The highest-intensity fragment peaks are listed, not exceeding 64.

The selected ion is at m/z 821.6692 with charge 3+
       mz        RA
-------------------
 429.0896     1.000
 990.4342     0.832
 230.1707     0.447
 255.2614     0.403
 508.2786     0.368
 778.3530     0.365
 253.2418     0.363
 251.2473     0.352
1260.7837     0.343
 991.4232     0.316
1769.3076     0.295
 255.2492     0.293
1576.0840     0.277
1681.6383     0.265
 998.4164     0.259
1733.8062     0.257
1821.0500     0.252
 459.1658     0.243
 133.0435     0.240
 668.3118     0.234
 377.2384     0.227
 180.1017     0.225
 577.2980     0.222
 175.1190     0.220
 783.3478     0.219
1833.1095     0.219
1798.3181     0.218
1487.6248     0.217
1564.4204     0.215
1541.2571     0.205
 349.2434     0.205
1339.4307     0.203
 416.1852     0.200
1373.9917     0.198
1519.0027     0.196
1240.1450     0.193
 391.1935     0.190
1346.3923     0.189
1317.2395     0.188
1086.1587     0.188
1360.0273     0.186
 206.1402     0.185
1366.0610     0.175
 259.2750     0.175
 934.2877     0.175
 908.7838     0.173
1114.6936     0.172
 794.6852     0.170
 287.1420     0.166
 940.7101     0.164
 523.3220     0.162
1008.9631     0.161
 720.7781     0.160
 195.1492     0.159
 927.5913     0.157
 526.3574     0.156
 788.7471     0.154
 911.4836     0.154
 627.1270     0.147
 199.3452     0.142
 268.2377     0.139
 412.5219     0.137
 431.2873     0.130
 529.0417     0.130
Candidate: (tmt)-FMC(cam)NTDC(cam)EADPDNC(cam)ISER
Posterior probability: 99%
Could also be: none
Modified residues: a TMT 6/10/11-plex tag on the N-terminus, carbamidomethylation on C3, carbamidomethylation on C7 and carbamidomethylation on C14
Elemental formula: C94[13C]4H152N27[15N]O38S4
Backbone bonds with an ion: 9 of 17
Protein match: Alpha-galactosidase (A0A3Q2CEZ1)
Species: Cyprinodon variegatus
Neutral mass: 2461.986 Da
Labelled peaks: {"C(cam) immonium": 133.0435, "y1": 175.1190, "whole tag": 230.1707, "a1": 349.2434, "b1": 377.2384, "y3": 391.1935, "b2": 508.2786, "b3": 668.3118, "y6": 778.3530, "y8": 990.4342, "b6": 998.4164, "y14": 1681.6383}

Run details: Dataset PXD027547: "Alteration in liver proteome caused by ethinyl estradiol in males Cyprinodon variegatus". The biological material was derived from Cyprinodon variegatus. Protease for the digest: trypsin. Which instrument? LTQ Orbitrap Elite.